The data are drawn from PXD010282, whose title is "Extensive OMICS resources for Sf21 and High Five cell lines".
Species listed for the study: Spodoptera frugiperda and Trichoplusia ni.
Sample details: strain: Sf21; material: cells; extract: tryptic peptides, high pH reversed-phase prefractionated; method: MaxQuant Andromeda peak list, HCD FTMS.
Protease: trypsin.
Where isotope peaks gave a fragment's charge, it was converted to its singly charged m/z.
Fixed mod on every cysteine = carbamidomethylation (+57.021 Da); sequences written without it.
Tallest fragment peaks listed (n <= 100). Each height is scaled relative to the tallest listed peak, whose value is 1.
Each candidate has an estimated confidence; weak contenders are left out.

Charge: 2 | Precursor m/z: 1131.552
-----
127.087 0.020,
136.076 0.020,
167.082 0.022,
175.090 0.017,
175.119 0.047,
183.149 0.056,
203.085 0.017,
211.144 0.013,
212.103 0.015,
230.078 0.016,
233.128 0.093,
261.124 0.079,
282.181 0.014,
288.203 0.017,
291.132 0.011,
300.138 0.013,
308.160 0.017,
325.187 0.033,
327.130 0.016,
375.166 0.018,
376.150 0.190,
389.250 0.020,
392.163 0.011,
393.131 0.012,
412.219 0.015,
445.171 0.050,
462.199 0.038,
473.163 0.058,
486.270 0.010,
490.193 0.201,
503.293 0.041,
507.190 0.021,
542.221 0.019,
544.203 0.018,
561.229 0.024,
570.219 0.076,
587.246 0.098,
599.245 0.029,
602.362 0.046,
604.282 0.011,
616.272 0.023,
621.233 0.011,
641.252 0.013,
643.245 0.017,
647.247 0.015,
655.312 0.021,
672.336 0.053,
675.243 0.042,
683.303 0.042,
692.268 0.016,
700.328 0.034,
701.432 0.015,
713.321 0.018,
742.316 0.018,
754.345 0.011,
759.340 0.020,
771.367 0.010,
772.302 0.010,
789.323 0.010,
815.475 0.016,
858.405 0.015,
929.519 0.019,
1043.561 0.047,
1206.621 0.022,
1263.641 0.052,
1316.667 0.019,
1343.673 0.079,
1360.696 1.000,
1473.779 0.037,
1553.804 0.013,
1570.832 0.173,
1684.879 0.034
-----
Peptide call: AMPYDNPIPGYNNNVVNTLR - very high
PTMs: none | Calculated mass: 2261.0899 Da | Intensity explained: 80% | Backbone bonds with an ion: 17 of 19 | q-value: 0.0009 | Observed mass: 2261.089 Da | Residues the ladder does not order: A1-M2, Y4-D5
What each peak is:
136.076: immonium Y
175.090: a2
175.119: y1
183.149: int PI-CO
203.085: b2
211.144: int PI
212.103: int NP
230.078: int DN
233.128: int PY-CO
261.124: int PY
288.203: y2
300.138: b3
325.187: int NPI
327.130: int DNP
376.150: int PYD
389.250: y3
392.163: int MPY
486.270: y4-NH3
490.193: int PYDN
503.293: y4
507.190: int MPYD
587.246: int PYDNP
602.362: y5
672.336: y12-NH3²⁺
675.243: b6-NH3
692.268: b6
700.328: int PYDNPI
701.432: y6
772.302: b7-NH3
789.323: b7
815.475: y7
929.519: y8
1043.561: y9
1206.621: y10
1263.641: y11
1343.673: y12-NH3
1360.696: y12
1473.779: y13
1553.804: y14-NH3
1570.832: y14
1684.879: y15